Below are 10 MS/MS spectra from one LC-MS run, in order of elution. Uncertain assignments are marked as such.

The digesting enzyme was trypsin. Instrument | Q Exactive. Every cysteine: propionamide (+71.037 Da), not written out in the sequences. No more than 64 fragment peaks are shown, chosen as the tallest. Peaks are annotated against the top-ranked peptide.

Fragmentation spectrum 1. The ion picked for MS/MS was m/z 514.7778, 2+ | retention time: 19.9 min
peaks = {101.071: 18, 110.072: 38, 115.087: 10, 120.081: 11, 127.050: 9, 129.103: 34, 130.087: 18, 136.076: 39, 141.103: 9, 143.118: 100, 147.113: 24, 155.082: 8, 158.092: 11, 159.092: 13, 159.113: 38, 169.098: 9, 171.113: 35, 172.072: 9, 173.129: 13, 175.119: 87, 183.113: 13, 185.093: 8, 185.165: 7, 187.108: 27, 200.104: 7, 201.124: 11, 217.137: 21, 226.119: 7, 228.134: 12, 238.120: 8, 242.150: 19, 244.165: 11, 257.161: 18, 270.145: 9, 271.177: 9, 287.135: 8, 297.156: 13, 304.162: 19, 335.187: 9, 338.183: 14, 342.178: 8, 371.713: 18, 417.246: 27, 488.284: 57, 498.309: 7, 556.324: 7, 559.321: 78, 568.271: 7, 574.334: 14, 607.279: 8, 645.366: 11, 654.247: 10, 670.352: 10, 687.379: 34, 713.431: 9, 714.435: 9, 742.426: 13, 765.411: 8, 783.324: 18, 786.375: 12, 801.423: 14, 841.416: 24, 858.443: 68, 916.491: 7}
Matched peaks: 175.119 [y1]; 304.162 [y2]; 417.246 [y3]; 488.284 [y4]; 559.321 [y5]; 687.379 [y6]; 801.423 [y7]; 858.443 [y8]; 171.113 [b2]; 228.134 [b3]; 342.178 [b4]; 158.092 [y1-NH3]; 287.135 [y2-NH3]; 670.352 [y6-NH3]; 335.187 [y6-H2O^2+]; 841.416 [y8-NH3]; 143.118 [a2]; 172.072 [GN internal]; 200.104 [QA internal]; 101.071 [Q immonium]
Potential peptides:
- GLGNQAAIER	99%
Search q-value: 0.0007
Order not fixed by the main ion series: G1-L2

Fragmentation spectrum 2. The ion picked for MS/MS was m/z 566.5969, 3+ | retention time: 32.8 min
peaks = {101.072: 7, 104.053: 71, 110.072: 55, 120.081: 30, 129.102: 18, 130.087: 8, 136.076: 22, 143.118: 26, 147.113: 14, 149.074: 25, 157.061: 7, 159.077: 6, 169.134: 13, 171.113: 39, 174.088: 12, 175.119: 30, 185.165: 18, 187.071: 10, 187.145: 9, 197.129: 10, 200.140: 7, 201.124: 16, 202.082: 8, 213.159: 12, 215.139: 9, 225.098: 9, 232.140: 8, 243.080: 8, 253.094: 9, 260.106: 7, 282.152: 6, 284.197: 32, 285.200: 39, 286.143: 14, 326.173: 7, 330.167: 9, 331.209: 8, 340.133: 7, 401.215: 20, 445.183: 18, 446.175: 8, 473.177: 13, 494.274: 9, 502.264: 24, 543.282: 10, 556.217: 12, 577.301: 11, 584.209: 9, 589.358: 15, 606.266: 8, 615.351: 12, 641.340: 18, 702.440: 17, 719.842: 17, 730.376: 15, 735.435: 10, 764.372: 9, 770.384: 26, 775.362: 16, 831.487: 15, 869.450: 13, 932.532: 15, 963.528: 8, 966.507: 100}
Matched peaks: 175.119 [y1]; 232.140 [y2]; 331.209 [y3]; 494.274 [y4]; 641.340 [y5]; 770.384 [y6]; 869.450 [y7]; 966.507 [y8]; 719.842 [y12^2+]; 260.106 [b2]; 543.282 [y9-H2O^2+]; 775.362 [y13-NH3^2+]; 243.080 [b2-NH3]; 169.134 [PV-CO internal]; 197.129 [PV internal]; 225.098 [DH-CO internal]; 253.094 [DH internal]; 326.173 [PVE internal]; 473.177 [GYDH internal]; 101.072 [Q immonium]; 104.053 [M immonium]; 110.072 [H immonium]; 120.081 [F immonium]; 136.076 [Y immonium]
Potential peptides:
- MQGYDHPVEFYVGR	99%
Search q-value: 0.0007
Order not fixed by the main ion series: M1-Q2, G3-H6

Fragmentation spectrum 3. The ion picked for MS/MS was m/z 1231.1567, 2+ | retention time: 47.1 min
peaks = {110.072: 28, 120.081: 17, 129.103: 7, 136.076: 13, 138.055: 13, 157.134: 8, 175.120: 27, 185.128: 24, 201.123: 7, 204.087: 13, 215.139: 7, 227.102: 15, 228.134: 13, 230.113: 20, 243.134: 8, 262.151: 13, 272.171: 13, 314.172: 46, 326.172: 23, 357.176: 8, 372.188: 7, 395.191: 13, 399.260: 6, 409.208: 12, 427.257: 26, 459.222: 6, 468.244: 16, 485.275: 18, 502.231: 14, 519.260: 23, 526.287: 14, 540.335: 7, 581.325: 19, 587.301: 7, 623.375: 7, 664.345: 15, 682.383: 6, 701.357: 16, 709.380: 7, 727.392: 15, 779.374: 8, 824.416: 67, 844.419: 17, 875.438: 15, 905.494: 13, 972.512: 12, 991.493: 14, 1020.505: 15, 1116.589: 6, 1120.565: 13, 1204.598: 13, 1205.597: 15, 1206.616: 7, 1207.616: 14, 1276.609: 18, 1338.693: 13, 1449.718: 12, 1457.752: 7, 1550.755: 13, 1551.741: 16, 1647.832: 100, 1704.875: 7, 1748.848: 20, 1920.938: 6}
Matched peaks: 175.120 [y1]; 272.171 [y2]; 485.275 [y4]; 1338.693 [y11]; 1550.755 [y13]; 1647.832 [y14]; 824.416 [y14^2+]; 1748.848 [y15]; 1920.938 [y17]; 185.128 [b2]; 314.172 [b3]; 427.257 [b4]; 540.335 [b5]; 623.375 [b6-H2O]; 157.134 [a2]; 399.260 [a4]; 215.139 [LT internal]; 228.134 [NL internal]; 243.134 [LE internal]; 357.176 [NLE internal]; 409.208 [PPDV internal]; 459.222 [PDVF internal]; 110.072 [H immonium]; 120.081 [F immonium]
Potential peptides:
- ALEILTATPPDVFNHNLENVPR picked at isotope +1	50%
- ALEIITATPPDVFNHNLENVPR picked at isotope +1	50%
I/L variants: identical fragment masses.

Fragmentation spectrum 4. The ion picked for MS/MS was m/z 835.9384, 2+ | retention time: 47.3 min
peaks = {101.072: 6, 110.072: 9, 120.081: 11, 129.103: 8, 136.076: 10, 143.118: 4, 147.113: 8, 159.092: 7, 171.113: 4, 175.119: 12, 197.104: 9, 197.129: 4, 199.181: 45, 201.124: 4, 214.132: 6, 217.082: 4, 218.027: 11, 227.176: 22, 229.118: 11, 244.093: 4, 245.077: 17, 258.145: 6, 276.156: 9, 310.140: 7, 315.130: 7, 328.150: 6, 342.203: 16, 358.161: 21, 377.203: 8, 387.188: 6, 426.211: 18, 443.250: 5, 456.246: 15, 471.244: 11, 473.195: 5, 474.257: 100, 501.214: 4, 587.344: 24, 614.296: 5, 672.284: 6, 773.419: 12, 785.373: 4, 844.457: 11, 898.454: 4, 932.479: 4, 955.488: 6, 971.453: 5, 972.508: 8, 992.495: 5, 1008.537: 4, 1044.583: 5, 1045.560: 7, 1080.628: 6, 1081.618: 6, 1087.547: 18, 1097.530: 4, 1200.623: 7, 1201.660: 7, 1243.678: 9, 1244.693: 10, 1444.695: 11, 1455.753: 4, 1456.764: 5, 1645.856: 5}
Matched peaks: 147.113 [y1]; 276.156 [y2]; 377.203 [y3]; 474.257 [y4]; 587.344 [y5]; 773.419 [y6]; 844.457 [y7]; 972.508 [y8]; 1087.547 [y9]; 1200.623 [y10]; 1444.695 [y12]; 227.176 [b2]; 342.203 [b3]; 471.244 [b4]; 898.454 [b8]; 129.103 [y1-H2O]; 258.145 [y2-H2O]; 456.246 [y4-H2O]; 955.488 [y8-NH3]; 199.181 [a2]; 443.250 [a4]; 201.124 [LD-CO internal]; 217.082 [DE-CO internal]; 229.118 [LD internal]; 244.093 [DQ internal]; 245.077 [DE internal]; 310.140 [PTE-H2O internal]; 315.130 [DQA internal]; 328.150 [PTE internal]; 358.161 [LDE internal]; 501.214 [DQAW internal]; 101.072 [Q immonium]; 159.092 [W immonium]
Potential peptides:
- ILDELDQAWLPTEK	99%
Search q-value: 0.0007
Order not fixed by the main ion series: none

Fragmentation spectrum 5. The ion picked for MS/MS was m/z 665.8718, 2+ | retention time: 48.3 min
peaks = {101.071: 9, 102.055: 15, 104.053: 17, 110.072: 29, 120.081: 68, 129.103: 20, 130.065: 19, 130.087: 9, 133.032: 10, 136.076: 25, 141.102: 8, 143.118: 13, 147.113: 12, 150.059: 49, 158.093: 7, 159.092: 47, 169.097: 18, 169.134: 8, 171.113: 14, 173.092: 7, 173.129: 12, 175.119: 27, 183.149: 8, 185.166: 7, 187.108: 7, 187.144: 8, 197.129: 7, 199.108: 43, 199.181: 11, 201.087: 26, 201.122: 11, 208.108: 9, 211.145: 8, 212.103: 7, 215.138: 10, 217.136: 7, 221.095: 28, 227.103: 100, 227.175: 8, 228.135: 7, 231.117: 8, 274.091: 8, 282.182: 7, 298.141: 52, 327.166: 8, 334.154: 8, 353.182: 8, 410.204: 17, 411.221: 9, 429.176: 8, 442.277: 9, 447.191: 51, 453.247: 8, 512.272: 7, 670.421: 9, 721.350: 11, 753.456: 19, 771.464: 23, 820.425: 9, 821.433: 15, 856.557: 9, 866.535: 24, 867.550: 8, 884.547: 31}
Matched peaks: 150.059 [y1]; 221.095 [y2]; 447.191 [y4]; 670.421 [b6]; 771.464 [b7]; 884.547 [b8]; 429.176 [y4-H2O]; 753.456 [b7-H2O]; 866.535 [b8-H2O]; 856.557 [a8]; 298.141 [PEA internal]; 102.055 [E immonium]; 104.053 [M immonium]
Potential peptides:
- KLDLSLTIPEAM	85%
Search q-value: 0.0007
Order not fixed by the main ion series: K1-L6, P9-E10

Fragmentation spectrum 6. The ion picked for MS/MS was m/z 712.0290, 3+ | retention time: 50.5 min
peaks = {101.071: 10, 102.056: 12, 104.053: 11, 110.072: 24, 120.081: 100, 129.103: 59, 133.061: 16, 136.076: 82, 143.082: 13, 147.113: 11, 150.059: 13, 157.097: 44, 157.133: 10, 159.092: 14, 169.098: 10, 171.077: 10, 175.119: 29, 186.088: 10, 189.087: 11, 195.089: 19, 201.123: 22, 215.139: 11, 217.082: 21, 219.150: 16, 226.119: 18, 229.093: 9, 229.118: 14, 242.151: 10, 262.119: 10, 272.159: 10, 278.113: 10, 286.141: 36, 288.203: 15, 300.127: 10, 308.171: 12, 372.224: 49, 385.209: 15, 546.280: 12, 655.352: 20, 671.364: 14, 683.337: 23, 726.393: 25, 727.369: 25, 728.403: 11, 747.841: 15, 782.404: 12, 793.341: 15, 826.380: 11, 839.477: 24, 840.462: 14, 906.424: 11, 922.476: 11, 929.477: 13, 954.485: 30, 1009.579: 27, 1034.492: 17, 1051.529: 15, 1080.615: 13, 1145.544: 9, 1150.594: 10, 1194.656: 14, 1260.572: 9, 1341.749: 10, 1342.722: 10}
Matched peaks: 175.119 [y1]; 655.352 [y5]; 726.393 [y6]; 839.477 [y7]; 1009.579 [y9]; 1080.615 [y10]; 1194.656 [y11]; 671.364 [y12^2+]; 217.082 [b2]; 189.087 [a2]; 242.151 [AGL internal]; 102.056 [E immonium]; 110.072 [H immonium]; 120.081 [F immonium]; 136.076 [Y immonium]
Potential peptides:
- TDYNNALFNAGLLAHLTER picked at isotope +1	35%
- TDYNN(+0.98)ALFNAGLLAHLTER	35%
- TDYN(+0.98)NALFNAGLLAHLTER	25%
Either deamidation, or the instrument picked a heavier isotope.

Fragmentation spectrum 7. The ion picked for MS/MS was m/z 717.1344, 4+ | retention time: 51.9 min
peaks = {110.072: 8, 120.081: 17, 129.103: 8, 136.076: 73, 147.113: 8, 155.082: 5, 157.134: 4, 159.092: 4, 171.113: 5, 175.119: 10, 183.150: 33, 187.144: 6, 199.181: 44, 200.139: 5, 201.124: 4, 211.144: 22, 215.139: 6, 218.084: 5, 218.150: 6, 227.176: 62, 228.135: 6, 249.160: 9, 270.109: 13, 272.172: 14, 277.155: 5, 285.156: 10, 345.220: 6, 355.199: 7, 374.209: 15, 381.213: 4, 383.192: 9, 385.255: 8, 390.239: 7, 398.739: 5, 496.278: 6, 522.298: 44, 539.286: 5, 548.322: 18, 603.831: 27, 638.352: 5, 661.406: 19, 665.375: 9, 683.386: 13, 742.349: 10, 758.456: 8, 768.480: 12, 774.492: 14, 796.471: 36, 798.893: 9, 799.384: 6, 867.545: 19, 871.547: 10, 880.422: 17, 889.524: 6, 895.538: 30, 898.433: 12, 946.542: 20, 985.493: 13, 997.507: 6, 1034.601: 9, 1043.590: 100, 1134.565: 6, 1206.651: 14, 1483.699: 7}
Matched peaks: 147.113 [y1]; 218.150 [y2]; 381.213 [y3]; 539.286 [y5]; 638.352 [y6]; 898.433 [y8]; 997.507 [y9]; 1134.565 [y10]; 1483.699 [y13]; 742.349 [y13^2+]; 798.893 [y14^2+]; 880.422 [y15^2+]; 985.493 [y17^2+]; 683.386 [b7]; 796.471 [b8]; 398.739 [b8^2+]; 895.538 [b9]; 129.103 [y1-H2O]; 200.139 [y2-H2O]; 201.124 [y2-NH3]; 665.375 [b7-H2O]; 768.480 [a8]; 867.545 [a9]; 374.209 [PIY internal]; 390.239 [IYI internal]; 110.072 [H immonium]; 136.076 [Y immonium]
Potential peptides:
- GGTRPITLVPIYIGYEHVMEVGTYAK picked at isotope +1	99%
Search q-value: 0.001
Order not fixed by the main ion series: G1-T7, P10-I11, G14-E16, M19-E20, G22-T23

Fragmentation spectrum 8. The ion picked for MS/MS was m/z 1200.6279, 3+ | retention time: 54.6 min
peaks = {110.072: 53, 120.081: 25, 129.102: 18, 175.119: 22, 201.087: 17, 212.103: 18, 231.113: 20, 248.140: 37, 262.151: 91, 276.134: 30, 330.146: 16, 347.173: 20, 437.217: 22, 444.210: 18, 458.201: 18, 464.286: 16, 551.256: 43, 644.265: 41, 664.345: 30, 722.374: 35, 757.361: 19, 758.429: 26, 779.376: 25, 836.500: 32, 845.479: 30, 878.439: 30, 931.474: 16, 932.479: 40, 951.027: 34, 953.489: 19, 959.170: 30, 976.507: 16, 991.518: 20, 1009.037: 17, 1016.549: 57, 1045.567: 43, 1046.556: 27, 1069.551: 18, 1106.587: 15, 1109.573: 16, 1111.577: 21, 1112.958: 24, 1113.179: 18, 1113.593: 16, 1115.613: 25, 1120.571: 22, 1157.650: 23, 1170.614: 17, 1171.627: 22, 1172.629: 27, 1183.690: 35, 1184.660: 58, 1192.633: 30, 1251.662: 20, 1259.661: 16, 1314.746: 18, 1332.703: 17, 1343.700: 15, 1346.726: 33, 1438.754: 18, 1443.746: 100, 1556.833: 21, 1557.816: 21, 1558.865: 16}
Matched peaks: 464.286 [y4]; 845.479 [y9]; 1016.549 [y12]; 1115.613 [y13]; 1172.629 [y14]; 1443.746 [y16]; 722.374 [y16^2+]; 1556.833 [y17]; 276.134 [b2]; 347.173 [b3]; 129.102 [y1-H2O]; 330.146 [b3-NH3]; 458.201 [b4-H2O]; 644.265 [b6-NH3]; 757.361 [b7-NH3]; 1069.551 [b10-H2O]; 931.474 [b17-H2O^2+]; 248.140 [a2]; 212.103 [GGP internal]; 110.072 [H immonium]; 120.081 [F immonium]
Potential peptides:
- QFAEQGIVVDAQHPLFVYLPCGVGGGPGGVAFGLK picked at isotope +1	90%
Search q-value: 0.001
Order not fixed by the main ion series: Q1-F2, E4-Y18, P20-C21, P27-A31, F32-K35

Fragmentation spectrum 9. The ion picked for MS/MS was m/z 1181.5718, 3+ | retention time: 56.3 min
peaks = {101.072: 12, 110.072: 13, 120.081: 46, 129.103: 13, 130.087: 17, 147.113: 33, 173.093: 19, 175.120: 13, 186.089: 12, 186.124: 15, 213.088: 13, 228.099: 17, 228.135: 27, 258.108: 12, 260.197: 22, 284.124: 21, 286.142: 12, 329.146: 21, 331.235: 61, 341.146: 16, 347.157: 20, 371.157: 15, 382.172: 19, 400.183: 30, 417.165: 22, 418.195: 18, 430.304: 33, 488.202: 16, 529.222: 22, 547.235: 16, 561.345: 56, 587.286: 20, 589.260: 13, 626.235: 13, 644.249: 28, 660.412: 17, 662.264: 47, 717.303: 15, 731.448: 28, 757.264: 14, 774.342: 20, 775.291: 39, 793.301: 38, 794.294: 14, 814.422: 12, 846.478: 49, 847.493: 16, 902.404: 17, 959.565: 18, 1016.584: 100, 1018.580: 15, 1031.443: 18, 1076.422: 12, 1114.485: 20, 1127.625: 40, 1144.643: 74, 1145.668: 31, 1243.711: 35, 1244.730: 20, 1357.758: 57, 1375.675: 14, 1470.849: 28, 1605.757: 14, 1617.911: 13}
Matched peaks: 147.113 [y1]; 260.197 [y2]; 331.235 [y3]; 430.304 [y4]; 561.345 [y5]; 660.412 [y6]; 731.448 [y7]; 846.478 [y8]; 959.565 [y9]; 1016.584 [y10]; 1144.643 [y11]; 1243.711 [y12]; 1357.758 [y13]; 1470.849 [y14]; 1617.911 [y15]; 347.157 [b4]; 418.195 [b5]; 547.235 [b6]; 662.264 [b7]; 793.301 [b8]; 1076.422 [b11]; 129.103 [y1-H2O]; 130.087 [y1-NH3]; 1127.625 [y11-NH3]; 228.099 [b3-H2O]; 329.146 [b4-H2O]; 400.183 [b5-H2O]; 529.222 [b6-H2O]; 644.249 [b7-H2O]; 775.291 [b8-H2O]; 173.093 [AT internal]; 186.089 [GQ internal]; 213.088 [PD internal]; 228.135 [LN internal]; 258.108 [QE internal]; 284.124 [PDA internal]; 286.142 [GID internal]; 371.157 [PDAS internal]; 417.165 [TAED internal]; 589.260 [PDASFA internal]; 101.072 [Q immonium]; 120.081 [F immonium]
Potential peptides:
- SSATAEDMPDASFAGQQETFLNVQGIDAVMVAIK picked at isotope +1	95%
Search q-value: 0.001
Order not fixed by the main ion series: S1-T4, P9-A11, S12-T19

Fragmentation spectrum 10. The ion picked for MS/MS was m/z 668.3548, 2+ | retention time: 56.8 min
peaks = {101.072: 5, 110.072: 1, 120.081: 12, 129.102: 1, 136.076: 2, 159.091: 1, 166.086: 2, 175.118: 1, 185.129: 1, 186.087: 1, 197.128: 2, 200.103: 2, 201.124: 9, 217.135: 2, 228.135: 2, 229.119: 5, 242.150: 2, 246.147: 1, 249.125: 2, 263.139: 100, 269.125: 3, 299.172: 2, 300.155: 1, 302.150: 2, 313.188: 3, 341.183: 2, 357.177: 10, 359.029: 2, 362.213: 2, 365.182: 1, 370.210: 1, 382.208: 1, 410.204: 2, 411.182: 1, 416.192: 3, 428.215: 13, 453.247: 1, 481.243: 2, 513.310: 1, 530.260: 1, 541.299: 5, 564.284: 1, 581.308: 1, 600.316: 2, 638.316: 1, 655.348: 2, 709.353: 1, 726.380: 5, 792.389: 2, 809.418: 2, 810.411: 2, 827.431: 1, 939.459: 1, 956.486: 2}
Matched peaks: 166.086 [y1]; 263.139 [y2]; 229.119 [b2]; 357.177 [b3]; 428.215 [b4]; 541.299 [b5]; 655.348 [b6]; 726.380 [b7]; 827.431 [b8]; 410.204 [b4-H2O]; 638.316 [b6-NH3]; 709.353 [b7-NH3]; 809.418 [b8-H2O]; 956.486 [b9-H2O]; 201.124 [a2]; 185.129 [AL internal]; 186.087 [NA internal]; 197.128 [VP internal]; 200.103 [QA internal]; 228.135 [LN internal]; 242.150 [LQ internal]; 249.125 [TF internal]; 299.172 [ALN internal]; 313.188 [LQA internal]; 370.210 [ALNA internal]; 101.072 [Q immonium]; 120.081 [F immonium]
Potential peptides:
- DLQALNATFVPF	99%
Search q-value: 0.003
Order not fixed by the main ion series: D1-L2, F9-V10